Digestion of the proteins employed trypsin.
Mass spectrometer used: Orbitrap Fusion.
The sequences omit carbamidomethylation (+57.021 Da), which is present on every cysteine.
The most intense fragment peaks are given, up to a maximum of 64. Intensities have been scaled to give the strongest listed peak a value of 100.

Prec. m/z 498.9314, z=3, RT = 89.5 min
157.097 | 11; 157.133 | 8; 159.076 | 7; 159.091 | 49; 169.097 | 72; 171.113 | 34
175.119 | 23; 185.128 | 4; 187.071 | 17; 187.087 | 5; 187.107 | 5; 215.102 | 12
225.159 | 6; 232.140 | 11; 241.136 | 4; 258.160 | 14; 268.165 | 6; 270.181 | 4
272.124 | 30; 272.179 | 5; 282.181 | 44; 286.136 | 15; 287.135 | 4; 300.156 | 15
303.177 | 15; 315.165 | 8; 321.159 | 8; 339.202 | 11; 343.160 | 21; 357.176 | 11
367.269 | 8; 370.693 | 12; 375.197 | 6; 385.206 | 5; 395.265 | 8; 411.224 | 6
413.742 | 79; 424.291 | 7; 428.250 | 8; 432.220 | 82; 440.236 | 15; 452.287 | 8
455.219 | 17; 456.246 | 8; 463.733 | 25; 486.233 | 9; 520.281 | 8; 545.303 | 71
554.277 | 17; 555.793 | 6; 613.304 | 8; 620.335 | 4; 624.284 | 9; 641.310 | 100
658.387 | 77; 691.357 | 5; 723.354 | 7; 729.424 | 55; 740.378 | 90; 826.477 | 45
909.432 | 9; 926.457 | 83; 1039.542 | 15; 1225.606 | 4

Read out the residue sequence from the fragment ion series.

Precursor record: m/z 498.9314 | charge 3+ | neutral mass 1493.772 Da.

y series (read from the C-terminus; start 19.018, water plus a proton):
y1 175.119: +156.101 = R
y2 232.140: +57.021 = G
y3 303.177: +71.037 = A
y4 440.236: +137.059 = H
y5 554.277: +114.041 = N
y6 641.310: +87.033 = S
y7 740.378: +99.068 = V
y8 926.457: +186.079 = W
y9 1039.542: +113.085 = L/I
y? 1225.606: +186.064 = a mass that would fit W, or A + D, or E + G
What remains between the final y ion and the whole peptide (MH+)? 269.17 = a mass that would fit L/I + R

b fragments, read from the N-terminus, starting with one proton (1.007):
b2 171.113: +170.106 = a mass that would fit A + V, or G + L/I
b3 270.181: +99.068 = V
b4 385.206: +115.025 = D
b5 456.246: +71.040 = A

The steps fix <gap 170.106>VDALWVSNHAGR, where a mass stands for residues that they leave open. L = Leu or Ile.

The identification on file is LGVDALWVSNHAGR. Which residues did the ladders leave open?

170.106 = LG (calculated 170.106)
Its calculated mass is 1493.774 Da, and the precursor gives 1493.772.

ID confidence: 0.99
Explained peaks: 157.097 is int(GV); 157.133 is int(AL-CO); 159.076 is int(DA-CO); 159.091 is Imm-W; 169.097 is int(VS-H2O); 171.113 is b2; 175.119 is y1; 185.128 is int(AL); 187.071 is int(DA); 187.107 is int(VS); 215.102 is int(VD); 232.140 is y2; 270.181 is b3; 272.124 is int(GVD); 300.156 is int(DAL); 303.177 is y3; 321.159 is y6++; 343.160 is int(GVDA); 370.693 is y7++; 385.206 is b4; 428.250 is a5; 440.236 is y4; 455.219 is y8-NH3++; 456.246 is b5; 463.733 is y8++; 486.233 is int(DALW); 554.277 is y5; 555.793 is y10++; 613.304 is y11++; 624.284 is y6-NH3; 641.310 is y6; 691.357 is y13++; 723.354 is y7-NH3; 740.378 is y7; 909.432 is y8-NH3; 926.457 is y8; 1039.542 is y9; 1225.606 is y11
Looks chimeric with: GLPALLGAER/2 at m/z 498.79, with 268.165 is b3; 339.202 is b4; 375.197 is y3; 432.220 is y4; 452.287 is b5; 545.303 is y5; 658.387 is y6; 729.424 is y7; 826.477 is y8